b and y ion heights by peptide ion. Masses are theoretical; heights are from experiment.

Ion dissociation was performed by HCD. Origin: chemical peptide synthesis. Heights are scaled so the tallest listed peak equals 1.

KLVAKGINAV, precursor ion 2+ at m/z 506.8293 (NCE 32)
118.09 : 0.18 <y1>
189.12 : 0.30 <y2>
242.19 : 0.28 <b2>
299.21 : 0.09 <b6²⁺>
303.17 : 0.10 <y3>
341.25 : 0.33 <b3>
355.75 : 0.05 <b7²⁺>
412.29 : 0.30 <b4>
412.77 : 0.07 <b8²⁺>
416.25 : 0.01 <y4>
448.29 : 0.18 <b9²⁺>
473.27 : 0.04 <y5>
540.39 : 0.13 <b5>
597.41 : 0.07 <b6>
601.37 : 0.35 <y6>
672.40 : 0.54 <y7>
710.49 : 0.20 <b7>
771.47 : 1.00 <y8>
824.54 : 0.13 <b8>
884.56 : 0.46 <y9>
895.57 : 0.09 <b9>

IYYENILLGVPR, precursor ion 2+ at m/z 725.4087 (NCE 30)
175.12 : 0.06 <y1>
272.17 : 0.43 <y2>
277.15 : 0.47 <b2>
371.24 : 0.09 <y3>
428.26 : 0.63 <y4>
440.22 : 0.08 <b3>
541.35 : 0.43 <y5>
569.26 : 0.06 <b4>
654.43 : 0.87 <y6>
683.30 : 0.08 <b5>
767.51 : 0.21 <y7>
796.39 : 0.09 <b6>
881.56 : 0.56 <y8>
909.47 : 0.02 <b7>
1010.60 : 0.54 <y9>
1022.56 : 0.01 <b8>
1173.66 : 1.00 <y10>
1336.73 : 0.15 <y11>

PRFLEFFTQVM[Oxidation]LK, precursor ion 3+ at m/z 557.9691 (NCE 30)
147.11 : 0.11 <y1>
201.12 : 0.06 <b3²⁺>
254.16 : 0.05 <b2>
260.20 : 0.12 <y2>
322.18 : 0.20 <b5²⁺>
368.21 : 0.10 <y6²⁺>
395.72 : 0.17 <b6²⁺>
401.23 : 0.05 <b3>
407.23 : 0.19 <y3>
441.74 : 0.05 <y7²⁺>
506.30 : 0.35 <y4>
514.31 : 0.11 <b4>
519.77 : 0.05 <b8²⁺>
634.36 : 0.30 <y5>
643.36 : 0.92 <b5>
735.41 : 0.65 <y6>
790.42 : 1.00 <b6>
882.48 : 0.20 <y7>
937.49 : 0.19 <b7>
1038.54 : 0.04 <b8>

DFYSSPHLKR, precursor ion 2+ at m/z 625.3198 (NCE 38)
175.12 : 0.33 <y1>
263.10 : 0.38 <b2>
303.21 : 0.16 <y2>
325.71 : 0.19 <y5²⁺>
369.22 : 0.04 <y6²⁺>
412.74 : 0.06 <y7²⁺>
416.30 : 0.19 <y3>
426.17 : 0.06 <b3>
494.27 : 0.10 <y8²⁺>
513.20 : 0.01 <b4>
553.36 : 0.16 <y4>
567.81 : 0.02 <y9²⁺>
650.41 : 0.80 <y5>
737.44 : 0.41 <y6>
824.47 : 1.00 <y7>
987.54 : 0.52 <y8>

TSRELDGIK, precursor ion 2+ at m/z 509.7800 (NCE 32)
147.11 : 1.00 <y1>
189.09 : 0.02 <b2>
260.20 : 0.07 <y2>
317.22 : 0.33 <y3>
345.19 : 0.04 <b3>
351.67 : 0.02 <b6²⁺>
380.19 : 0.06 <b7²⁺>
432.25 : 0.03 <y4>
459.26 : 0.04 <y8²⁺>
474.23 : 0.04 <b4>
545.33 : 0.01 <y5>
587.31 : 0.05 <b5>
674.37 : 0.02 <y6>
702.34 : 0.56 <b6>
759.36 : 0.72 <b7>
872.45 : 0.50 <b8>

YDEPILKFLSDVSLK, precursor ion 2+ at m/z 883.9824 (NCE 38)
147.11 : 0.58 <y1>
260.20 : 0.33 <y2>
279.10 : 1.00 <b2>
347.23 : 0.50 <y3>
408.14 : 0.33 <b3>
446.30 : 0.38 <y4>
505.19 : 0.29 <b4>
518.81 : 0.03 <y9²⁺>
561.32 : 0.12 <y5>
575.35 : 0.03 <y10²⁺>
618.28 : 0.17 <b5>
631.89 : 0.01 <y11²⁺>
648.36 : 0.28 <y6>
661.34 : 0.01 <b11²⁺>
680.42 : 0.16 <y12²⁺>
731.36 : 0.09 <b6>
761.44 : 0.27 <y7>
802.45 : 0.01 <y14²⁺>
859.46 : 0.03 <b7>
908.51 : 0.57 <y8>
1006.52 : 0.06 <b8>
1036.60 : 0.40 <y9>
1119.61 : 0.04 <b9>
1149.69 : 0.25 <y10>
1262.77 : 0.06 <y11>
1321.67 : 0.05 <b11>
1359.82 : 0.09 <y12>

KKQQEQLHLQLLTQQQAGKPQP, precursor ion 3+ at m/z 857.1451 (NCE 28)
116.07 : 0.23 <y1>
129.10 : 0.77 <b2²⁺>
244.13 : 0.17 <y2>
341.18 : 0.94 <y3>
510.78 : 0.45 <b8²⁺>
526.30 : 0.30 <y5>
567.32 : 0.58 <b9²⁺>
597.34 : 0.28 <y6>
631.35 : 0.75 <b10²⁺>
687.90 : 1.00 <b11²⁺>
725.39 : 0.24 <y7>
744.44 : 0.56 <b12²⁺>
794.96 : 0.46 <b13²⁺>
853.45 : 0.20 <y8>
858.99 : 0.21 <b14²⁺>
883.50 : 0.20 <b7>
923.02 : 0.53 <b15²⁺>
987.05 : 0.44 <b16²⁺>
1020.56 : 0.23 <b8>
1022.57 : 0.44 <b17²⁺>
1051.08 : 0.25 <b18²⁺>
1082.56 : 0.52 <y10>
1115.13 : 0.85 <b19²⁺>

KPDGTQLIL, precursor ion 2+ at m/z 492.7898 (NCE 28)
132.10 : 0.17 <y1>
245.19 : 0.09 <y2>
314.16 : 0.06 <b6²⁺>
370.70 : 0.07 <b7²⁺>
627.31 : 0.32 <b6>
740.39 : 1.00 <b7>
853.48 : 0.19 <b8>

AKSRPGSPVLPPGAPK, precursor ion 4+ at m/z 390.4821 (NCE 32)
147.11 : 0.63 <y1>
200.14 : 0.12 <b2>
235.14 : 0.13 <y5²⁺>
244.17 : 0.84 <y2>
283.67 : 0.43 <y6²⁺>
315.20 : 0.09 <y3>
342.69 : 0.24 <b7²⁺>
372.22 : 0.18 <y4>
391.22 : 0.70 <b8²⁺>
438.27 : 0.04 <y9²⁺>
440.75 : 0.57 <b9²⁺>
443.27 : 0.04 <b4>
469.28 : 1.00 <y5>
497.30 : 0.18 <b10²⁺>
540.33 : 0.07 <b5>
566.33 : 0.56 <y6>
684.38 : 0.20 <b7>
880.50 : 0.32 <b9>

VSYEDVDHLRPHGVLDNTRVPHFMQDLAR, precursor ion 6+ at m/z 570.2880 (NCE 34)
175.12 : 0.57 <y1>
187.11 : 0.62 <b2>
246.16 : 0.14 <y2>
359.24 : 0.88 <y3>
367.19 : 0.03 <y6²⁺>
440.72 : 0.04 <y7²⁺>
457.24 : 0.14 <y11³⁺>
474.27 : 0.42 <y4>
509.25 : 0.05 <y8²⁺>
528.94 : 0.11 <y13³⁺>
557.78 : 0.09 <y9²⁺>
602.33 : 1.00 <y5>
685.36 : 0.06 <y11²⁺>
702.69 : 0.09 <y18³⁺>
733.37 : 0.81 <y6>
735.04 : 0.05 <y19³⁺>
735.37 : 0.55 <b19³⁺>
735.89 : 0.50 <y12²⁺>
768.39 : 0.20 <b20³⁺>
787.08 : 0.14 <y20³⁺>
792.91 : 0.32 <y13²⁺>
824.77 : 0.24 <y21³⁺>
850.42 : 0.21 <y14²⁺>
870.46 : 0.29 <y22³⁺>
880.43 : 0.28 <y7>
906.96 : 0.21 <y15²⁺>
908.80 : 0.26 <y23³⁺>
941.82 : 0.07 <y24³⁺>
956.50 : 0.06 <y16²⁺>
985.01 : 0.22 <y17²⁺>
1017.49 : 0.08 <y8>
1102.06 : 0.07 <y19²⁺>
1102.55 : 0.13 <b19²⁺>
1114.55 : 0.09 <y9>

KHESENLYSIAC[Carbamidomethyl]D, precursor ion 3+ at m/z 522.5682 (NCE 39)
134.04 : 0.98 <y1>
266.16 : 0.14 <b2>
294.08 : 1.00 <y2>
363.16 : 0.13 <b6²⁺>
365.11 : 0.06 <y3>
395.20 : 0.08 <b3>
419.71 : 0.28 <b7²⁺>
501.24 : 0.11 <b8²⁺>
544.75 : 0.24 <b9²⁺>
611.28 : 0.09 <b5>
725.32 : 0.34 <b6>
838.41 : 0.52 <b7>
1001.47 : 0.11 <b8>
1088.50 : 0.33 <b9>

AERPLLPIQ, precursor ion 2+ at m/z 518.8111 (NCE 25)
147.08 : 0.34 <y1>
201.09 : 0.01 <b2>
260.16 : 0.02 <y2>
340.71 : 0.04 <b6²⁺>
357.21 : 0.32 <y3>
389.23 : 0.49 <b7²⁺>
445.78 : 0.08 <b8²⁺>
470.30 : 0.02 <y4>
567.32 : 0.04 <b5>
680.41 : 1.00 <b6>
777.46 : 0.01 <b7>
836.54 : 0.01 <y7>
890.55 : 0.72 <b8>